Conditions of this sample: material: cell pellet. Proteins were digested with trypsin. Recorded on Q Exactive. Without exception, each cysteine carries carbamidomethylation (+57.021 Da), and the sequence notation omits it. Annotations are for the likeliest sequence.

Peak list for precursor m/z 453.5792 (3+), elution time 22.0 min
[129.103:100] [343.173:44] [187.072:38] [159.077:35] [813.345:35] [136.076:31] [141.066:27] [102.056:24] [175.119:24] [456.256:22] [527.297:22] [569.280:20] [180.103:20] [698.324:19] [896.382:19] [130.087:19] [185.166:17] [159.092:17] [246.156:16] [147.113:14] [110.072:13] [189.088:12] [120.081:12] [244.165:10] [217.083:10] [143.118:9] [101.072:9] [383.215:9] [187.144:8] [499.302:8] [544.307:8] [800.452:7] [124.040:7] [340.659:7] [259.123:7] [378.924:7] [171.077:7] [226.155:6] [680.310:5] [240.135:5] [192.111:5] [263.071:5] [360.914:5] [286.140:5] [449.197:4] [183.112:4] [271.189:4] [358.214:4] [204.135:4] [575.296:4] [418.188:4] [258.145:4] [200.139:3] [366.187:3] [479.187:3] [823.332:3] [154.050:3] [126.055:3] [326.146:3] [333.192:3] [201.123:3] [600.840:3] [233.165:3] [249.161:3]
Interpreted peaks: {"101.072": "imm(Q)", "102.056": "imm(E)", "129.103": "y1-H2O", "130.087": "y1-NH3", "147.113": "y1", "159.092": "imm(W)", "326.146": "b3-NH3", "333.192": "y2", "343.173": "b3", "456.256": "b4", "499.302": "a5", "527.297": "b5", "575.296": "y4"}
Suggested sequence: RADIAKENQWK
Probability: 99%
Modifications: none
Molecular formula: C59H95N19O18
Matched intensity: 35%
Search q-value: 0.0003
Neutral mass: 1357.716 Da
Stretches of unproven order: R1-D3, K6-E7, N8-Q9